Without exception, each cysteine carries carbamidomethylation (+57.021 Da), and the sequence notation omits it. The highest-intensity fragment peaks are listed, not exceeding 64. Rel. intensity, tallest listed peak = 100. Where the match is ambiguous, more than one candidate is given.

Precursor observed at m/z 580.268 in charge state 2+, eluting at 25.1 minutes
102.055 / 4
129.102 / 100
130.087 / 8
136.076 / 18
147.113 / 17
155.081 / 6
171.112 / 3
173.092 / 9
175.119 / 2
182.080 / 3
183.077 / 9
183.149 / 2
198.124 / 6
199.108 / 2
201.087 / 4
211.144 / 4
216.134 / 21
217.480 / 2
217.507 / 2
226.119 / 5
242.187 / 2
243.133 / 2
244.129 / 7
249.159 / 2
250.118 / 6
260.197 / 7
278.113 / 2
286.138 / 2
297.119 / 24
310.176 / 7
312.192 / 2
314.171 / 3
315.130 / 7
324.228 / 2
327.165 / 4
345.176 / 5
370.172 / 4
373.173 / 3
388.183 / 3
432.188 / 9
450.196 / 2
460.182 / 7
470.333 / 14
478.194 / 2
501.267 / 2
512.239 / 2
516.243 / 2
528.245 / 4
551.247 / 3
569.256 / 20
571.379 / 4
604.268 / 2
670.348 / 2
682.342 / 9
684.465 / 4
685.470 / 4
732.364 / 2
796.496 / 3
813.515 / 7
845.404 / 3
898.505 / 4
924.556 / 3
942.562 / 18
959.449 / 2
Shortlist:
#1 EANYIGSDKY (prob. 99%)
Modified residues: none; Elemental formula: C51H74N12O19; Monoisotopic mass: 1158.5193 Da; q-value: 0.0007; Cleavage: one end was not made by the enzyme; Stretches of unproven order: E1-A2, S7-D8
Fragment assignments:
102.055 → a(1)
136.076 → imm(Y)
173.092 → a(2)
182.080 → y(1)
183.077 → b(2)-H2O
201.087 → b(2)
297.119 → b(3)-H2O
310.176 → y(2)
315.130 → b(3)
373.173 → internal-IGSD
388.183 → internal-GSDK
450.196 → a(4)
460.182 → b(4)-H2O
478.194 → b(4)
512.239 → y(4)
551.247 → y(5)-H2O
569.256 → y(5)
682.342 → y(6)
845.404 → y(7)
959.449 → y(8)

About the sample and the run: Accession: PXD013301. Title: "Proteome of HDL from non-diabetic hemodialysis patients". Biological source: Homo sapiens. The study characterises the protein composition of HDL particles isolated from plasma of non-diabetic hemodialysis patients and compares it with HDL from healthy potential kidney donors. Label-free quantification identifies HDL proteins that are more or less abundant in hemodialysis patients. Experimental condition: material: HDL from plasma; clinical group: hemodialysis, non-diabetic. Peptides were produced with trypsin as the protease. Instrument: Q Exactive.